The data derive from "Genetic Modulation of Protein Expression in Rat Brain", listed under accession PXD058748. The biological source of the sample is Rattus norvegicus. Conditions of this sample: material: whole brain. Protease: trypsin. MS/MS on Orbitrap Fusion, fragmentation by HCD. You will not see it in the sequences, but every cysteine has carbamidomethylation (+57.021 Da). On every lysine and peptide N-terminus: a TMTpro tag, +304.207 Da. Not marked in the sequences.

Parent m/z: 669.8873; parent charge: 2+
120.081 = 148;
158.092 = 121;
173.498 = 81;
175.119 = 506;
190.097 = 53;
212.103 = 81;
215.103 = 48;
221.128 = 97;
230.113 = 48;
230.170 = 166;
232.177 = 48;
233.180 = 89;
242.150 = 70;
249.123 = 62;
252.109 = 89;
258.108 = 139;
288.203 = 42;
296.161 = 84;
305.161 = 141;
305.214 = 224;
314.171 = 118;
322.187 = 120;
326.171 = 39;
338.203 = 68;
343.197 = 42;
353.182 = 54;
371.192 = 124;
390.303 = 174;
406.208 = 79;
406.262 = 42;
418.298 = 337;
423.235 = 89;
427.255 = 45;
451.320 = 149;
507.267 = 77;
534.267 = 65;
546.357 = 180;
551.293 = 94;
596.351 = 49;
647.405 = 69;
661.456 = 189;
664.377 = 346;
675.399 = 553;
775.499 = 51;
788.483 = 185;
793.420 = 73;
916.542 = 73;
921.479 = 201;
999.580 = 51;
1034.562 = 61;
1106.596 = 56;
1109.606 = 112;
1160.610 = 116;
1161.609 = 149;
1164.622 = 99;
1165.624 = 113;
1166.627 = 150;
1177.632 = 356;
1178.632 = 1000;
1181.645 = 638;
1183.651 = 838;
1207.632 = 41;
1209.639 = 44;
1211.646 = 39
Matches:
1. IQEIQTFR | 99%
Modifications: only the fixed ones
Molecular formula: C54[13C]7H100N14[15N]2O17
Cleavages seen: 7 of 7
From protein: Adenylyl cyclase-associated protein 2 (Cap2, P52481)
Location: 115-122
Species: Rattus norvegicus
Annotated peaks:
120.081,imm. F
158.092,y1-NH3
175.119,y1
305.161,y2-NH3
305.214,tag ion
322.187,y2
343.197,internal-IQT
353.182,internal-QEI-H2O
371.192,internal-QEI
390.303,a1
406.208,y3-NH3
418.298,b1
423.235,y3
534.267,y4-NH3
546.357,b2
551.293,y4
647.405,a3
664.377,y5
675.399,b3
788.483,b4
793.420,y6
916.542,b5
921.479,y7
999.580,b6-H2O